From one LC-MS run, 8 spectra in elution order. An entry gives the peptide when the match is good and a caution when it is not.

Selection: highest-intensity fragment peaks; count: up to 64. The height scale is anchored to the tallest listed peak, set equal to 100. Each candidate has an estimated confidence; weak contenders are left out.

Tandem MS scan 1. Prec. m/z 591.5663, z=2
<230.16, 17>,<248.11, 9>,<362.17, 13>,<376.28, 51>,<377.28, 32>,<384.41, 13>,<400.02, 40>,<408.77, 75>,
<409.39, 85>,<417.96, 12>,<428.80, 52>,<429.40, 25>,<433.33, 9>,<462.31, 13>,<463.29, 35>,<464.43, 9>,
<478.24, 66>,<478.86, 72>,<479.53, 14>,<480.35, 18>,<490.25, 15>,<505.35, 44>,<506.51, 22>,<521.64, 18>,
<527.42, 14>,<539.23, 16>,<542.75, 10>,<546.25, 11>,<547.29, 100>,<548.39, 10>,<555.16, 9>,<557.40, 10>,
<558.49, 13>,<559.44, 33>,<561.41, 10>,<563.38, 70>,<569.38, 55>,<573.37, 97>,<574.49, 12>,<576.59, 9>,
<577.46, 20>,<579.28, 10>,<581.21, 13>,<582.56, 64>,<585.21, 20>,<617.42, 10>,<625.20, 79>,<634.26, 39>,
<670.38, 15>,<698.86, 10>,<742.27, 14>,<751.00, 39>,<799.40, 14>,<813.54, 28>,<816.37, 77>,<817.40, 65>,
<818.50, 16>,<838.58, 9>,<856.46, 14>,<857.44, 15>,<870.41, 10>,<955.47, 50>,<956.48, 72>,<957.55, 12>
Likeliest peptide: unidentified

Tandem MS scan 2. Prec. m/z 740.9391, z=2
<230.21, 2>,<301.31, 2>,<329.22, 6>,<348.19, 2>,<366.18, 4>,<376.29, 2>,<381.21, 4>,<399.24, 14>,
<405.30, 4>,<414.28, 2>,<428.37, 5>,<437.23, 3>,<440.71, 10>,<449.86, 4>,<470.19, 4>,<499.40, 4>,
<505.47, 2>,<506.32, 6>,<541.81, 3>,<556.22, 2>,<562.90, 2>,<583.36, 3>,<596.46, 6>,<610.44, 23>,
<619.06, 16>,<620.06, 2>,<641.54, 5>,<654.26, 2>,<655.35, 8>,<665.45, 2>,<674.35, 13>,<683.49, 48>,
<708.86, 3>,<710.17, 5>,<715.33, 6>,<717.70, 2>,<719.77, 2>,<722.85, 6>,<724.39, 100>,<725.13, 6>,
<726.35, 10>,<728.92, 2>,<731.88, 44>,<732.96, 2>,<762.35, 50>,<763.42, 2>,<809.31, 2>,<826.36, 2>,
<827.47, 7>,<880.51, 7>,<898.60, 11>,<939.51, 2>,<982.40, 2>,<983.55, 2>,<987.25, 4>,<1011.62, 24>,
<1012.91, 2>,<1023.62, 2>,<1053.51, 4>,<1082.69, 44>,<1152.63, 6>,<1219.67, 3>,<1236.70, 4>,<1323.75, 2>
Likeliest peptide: [TMT6plex]-VVARTERQHR, 0.90
Theoretical neutral mass: 1479.8585 Da; Cleavages seen: 5 of 9; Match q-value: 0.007
Marked peaks: 596.46 (y4); 826.36 (y6); 982.40 (y7); 1053.51 (y8); 329.22 (b1); 428.37 (b2); 499.40 (b3); 655.35 (b4); 1023.62 (b7-H2O); 301.31 (a1); 731.88 (prec-H2O++); 983.55 (y7 M+1)

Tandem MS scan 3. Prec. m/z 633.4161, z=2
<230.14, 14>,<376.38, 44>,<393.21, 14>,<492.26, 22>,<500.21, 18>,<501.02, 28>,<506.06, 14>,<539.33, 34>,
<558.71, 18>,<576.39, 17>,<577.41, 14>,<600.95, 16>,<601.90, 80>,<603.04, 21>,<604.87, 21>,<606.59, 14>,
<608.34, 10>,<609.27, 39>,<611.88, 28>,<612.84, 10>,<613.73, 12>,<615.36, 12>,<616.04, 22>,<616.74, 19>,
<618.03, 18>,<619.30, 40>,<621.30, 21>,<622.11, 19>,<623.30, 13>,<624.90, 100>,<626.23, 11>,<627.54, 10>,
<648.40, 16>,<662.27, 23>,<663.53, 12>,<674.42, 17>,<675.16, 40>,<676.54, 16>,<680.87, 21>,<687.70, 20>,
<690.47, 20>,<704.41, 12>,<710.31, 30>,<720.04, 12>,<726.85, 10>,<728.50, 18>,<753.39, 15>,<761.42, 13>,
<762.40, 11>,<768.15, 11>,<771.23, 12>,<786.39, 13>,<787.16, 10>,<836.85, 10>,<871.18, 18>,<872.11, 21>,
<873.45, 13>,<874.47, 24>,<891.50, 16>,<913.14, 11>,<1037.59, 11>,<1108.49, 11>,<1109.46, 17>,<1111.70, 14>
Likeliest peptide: unknown

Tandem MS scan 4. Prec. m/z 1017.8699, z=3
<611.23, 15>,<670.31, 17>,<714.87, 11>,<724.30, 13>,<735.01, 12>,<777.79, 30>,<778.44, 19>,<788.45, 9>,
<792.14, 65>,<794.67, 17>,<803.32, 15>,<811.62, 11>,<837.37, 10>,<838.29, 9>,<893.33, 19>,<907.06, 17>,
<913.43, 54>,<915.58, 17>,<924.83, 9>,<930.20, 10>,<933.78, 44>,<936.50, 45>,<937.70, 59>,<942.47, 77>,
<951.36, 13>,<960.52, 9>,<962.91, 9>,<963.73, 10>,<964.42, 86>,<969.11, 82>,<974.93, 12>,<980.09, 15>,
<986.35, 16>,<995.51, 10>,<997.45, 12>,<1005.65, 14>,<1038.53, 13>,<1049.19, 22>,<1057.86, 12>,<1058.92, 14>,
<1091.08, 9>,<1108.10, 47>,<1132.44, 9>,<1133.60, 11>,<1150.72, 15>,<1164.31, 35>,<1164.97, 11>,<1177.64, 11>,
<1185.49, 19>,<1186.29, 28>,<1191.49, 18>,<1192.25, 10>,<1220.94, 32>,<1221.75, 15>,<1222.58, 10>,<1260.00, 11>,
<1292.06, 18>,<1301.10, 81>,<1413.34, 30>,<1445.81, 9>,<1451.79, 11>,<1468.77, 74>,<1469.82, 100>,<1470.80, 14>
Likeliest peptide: unassigned

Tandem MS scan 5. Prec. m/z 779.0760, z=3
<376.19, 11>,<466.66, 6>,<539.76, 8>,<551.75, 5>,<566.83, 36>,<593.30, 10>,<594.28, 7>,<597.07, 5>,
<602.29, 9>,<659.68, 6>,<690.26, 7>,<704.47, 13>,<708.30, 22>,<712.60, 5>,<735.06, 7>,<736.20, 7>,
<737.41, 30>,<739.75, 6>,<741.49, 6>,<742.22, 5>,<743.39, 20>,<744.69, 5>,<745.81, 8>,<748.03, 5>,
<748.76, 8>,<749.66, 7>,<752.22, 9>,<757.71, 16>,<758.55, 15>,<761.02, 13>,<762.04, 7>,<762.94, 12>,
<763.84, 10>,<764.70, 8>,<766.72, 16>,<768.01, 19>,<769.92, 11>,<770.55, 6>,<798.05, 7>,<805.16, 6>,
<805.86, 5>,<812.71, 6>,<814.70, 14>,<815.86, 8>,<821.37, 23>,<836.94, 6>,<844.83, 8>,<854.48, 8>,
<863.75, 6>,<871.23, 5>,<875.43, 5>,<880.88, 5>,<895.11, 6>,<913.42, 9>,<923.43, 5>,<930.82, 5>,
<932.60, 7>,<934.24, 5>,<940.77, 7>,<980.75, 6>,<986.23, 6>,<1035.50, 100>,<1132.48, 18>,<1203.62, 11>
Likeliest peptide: unknown

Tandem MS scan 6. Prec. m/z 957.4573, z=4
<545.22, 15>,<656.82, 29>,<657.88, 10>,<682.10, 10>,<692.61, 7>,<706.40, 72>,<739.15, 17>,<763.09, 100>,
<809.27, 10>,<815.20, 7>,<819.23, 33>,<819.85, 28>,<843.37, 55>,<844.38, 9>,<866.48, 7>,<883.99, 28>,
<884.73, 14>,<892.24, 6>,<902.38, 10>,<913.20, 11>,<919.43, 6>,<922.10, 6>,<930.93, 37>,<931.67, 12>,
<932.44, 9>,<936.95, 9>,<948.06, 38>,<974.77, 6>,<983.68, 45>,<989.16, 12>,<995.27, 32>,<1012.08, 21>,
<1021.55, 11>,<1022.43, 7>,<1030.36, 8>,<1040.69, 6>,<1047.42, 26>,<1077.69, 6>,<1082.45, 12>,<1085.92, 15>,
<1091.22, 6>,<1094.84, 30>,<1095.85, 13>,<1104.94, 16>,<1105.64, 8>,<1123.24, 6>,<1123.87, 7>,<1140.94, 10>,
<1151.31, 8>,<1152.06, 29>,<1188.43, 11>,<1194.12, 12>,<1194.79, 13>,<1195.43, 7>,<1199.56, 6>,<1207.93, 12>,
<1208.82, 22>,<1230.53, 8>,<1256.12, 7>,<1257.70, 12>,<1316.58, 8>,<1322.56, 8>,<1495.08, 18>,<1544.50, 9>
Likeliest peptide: none found

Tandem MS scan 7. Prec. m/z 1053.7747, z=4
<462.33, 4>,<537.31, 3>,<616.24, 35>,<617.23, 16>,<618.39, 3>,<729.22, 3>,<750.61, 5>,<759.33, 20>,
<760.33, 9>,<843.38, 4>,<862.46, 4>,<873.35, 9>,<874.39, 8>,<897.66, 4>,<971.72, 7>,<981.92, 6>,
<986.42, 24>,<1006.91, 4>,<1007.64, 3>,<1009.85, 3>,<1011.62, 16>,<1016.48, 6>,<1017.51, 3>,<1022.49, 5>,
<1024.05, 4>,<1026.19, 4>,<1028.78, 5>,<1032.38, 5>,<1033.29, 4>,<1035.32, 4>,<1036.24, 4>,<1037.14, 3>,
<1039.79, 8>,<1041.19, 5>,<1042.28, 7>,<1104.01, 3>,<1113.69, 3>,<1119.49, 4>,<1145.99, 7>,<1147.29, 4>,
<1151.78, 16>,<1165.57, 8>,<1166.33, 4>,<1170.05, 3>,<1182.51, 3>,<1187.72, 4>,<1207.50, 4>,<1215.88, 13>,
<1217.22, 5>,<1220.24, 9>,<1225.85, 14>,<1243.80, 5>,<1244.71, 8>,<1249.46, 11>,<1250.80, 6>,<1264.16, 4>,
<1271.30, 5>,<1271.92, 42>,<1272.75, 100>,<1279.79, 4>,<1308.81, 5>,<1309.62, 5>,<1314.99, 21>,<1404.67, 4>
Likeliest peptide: [TMT6plex]-MAGEAGPGSGPGAAGGDGDDSLYPIAVLIDELRNEDVQLR, 0.45
Marked peaks: 759.33 (y6); 873.35 (y7); 1271.92 (y10); 843.38 (b7); 1215.88 (b25++); 1011.62 (y8-H2O); 760.33 (y6 M+1)

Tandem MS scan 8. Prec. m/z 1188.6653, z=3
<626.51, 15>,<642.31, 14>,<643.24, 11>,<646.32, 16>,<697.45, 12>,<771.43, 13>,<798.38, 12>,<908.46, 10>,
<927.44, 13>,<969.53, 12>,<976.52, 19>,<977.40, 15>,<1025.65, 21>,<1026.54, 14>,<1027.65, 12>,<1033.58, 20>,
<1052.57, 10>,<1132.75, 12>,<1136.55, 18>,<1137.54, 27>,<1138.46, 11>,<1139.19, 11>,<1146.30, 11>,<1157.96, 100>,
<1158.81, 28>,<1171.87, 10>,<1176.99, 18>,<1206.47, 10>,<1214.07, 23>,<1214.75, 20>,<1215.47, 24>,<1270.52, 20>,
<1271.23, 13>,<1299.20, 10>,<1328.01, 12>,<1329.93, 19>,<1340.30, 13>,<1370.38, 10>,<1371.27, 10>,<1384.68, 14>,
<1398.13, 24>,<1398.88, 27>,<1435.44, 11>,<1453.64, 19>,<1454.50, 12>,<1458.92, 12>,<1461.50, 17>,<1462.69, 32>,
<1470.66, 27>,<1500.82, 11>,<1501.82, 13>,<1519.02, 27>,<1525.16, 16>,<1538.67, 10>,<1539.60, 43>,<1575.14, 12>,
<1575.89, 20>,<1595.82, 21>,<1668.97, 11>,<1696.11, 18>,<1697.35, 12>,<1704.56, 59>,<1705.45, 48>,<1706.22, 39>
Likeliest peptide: no confident match

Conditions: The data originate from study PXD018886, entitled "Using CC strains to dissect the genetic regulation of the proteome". Sample from Mus musculus. Experimental condition: material: liver; strain: Collaborative Cross inbred strains (mixed); mixed: 10 Collaborative Cross mice of both sexes plus pooled reference channel. The peptides come from proteins digested with trypsin. Instrument: Orbitrap Fusion Lumos; fragmentation: CID. The fragment scans are low resolution (about ±0.5 m/z).